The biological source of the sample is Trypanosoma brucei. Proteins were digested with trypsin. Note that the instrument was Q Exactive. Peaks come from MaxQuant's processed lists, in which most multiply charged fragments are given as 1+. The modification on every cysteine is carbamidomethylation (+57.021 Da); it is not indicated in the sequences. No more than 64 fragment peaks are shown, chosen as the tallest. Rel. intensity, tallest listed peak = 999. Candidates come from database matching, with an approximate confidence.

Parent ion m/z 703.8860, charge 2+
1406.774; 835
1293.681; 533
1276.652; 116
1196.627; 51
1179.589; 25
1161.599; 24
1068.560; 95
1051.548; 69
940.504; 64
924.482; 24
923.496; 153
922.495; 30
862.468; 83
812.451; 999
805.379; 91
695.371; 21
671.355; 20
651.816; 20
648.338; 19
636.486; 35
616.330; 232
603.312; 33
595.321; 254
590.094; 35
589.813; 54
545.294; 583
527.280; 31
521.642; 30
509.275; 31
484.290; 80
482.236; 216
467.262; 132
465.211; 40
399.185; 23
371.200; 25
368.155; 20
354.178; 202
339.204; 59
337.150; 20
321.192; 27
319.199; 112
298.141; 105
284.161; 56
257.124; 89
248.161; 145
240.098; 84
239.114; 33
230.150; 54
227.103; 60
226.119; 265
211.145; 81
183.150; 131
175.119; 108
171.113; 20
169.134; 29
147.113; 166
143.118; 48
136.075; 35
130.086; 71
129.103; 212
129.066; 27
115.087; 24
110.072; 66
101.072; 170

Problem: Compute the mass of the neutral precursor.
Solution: A neutral mass of 1405.757 Da follows from (m/z − 1.00728) × 2.

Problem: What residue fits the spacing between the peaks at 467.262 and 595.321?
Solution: A gap of 128.059 fits glutamine (Q), residue mass 128.059.

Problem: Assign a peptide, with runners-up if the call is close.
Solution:
- LPQQQPVAPEATK, 99%

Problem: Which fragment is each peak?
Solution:
812.45	y8
1406.77	prec
545.29	y5
1293.68	y12
226.12	internal-PQ
595.32	b5
616.33	y6
482.24	internal-PQQQ
129.10	y1-H2O
354.18	internal-PQQ
101.07	imm. Q
147.11	y1
248.16	y2
467.26	b4
183.15	a2
1276.65	y12-NH3
319.20	y3
298.14	internal-APE
1068.56	y10
257.12	internal-QQ
211.15	b2
130.09	y1-NH3
1051.55	y10-NH3
940.50	y9
227.10	internal-PE
339.20	b3
589.81	y11-H2O²⁺
230.15	y2-H2O
1196.63	y11
143.12	internal-VA-CO
527.28	y5-H2O
922.50	y9-H2O
321.19	b3-H2O
399.19	internal-PEAT
695.37	prec-NH3²⁺
171.11	internal-VA

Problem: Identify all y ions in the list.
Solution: y1, y2, y3, y5, y6, y8, y9, y10, y11 and y12.